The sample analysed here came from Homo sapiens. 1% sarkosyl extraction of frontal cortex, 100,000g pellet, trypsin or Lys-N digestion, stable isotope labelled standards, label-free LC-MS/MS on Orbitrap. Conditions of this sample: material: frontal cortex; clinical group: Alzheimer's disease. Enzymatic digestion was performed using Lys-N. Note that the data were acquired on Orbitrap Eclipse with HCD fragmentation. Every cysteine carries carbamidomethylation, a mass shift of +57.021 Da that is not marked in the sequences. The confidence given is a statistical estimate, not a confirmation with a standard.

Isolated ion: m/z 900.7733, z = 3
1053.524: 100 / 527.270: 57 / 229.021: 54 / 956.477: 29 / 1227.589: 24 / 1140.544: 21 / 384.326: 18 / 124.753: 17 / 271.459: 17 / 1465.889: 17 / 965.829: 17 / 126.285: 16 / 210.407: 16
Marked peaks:
956.477  y(9)
1053.524  y(10)
527.270  y(10)²⁺
1140.544  y(11)
1227.589  y(12)
Peptide: KQAEDTISNASSQLSSPPTSPQSSPR
Certainty: possible, 60%
Could also be: something unlisted [possible, 40%]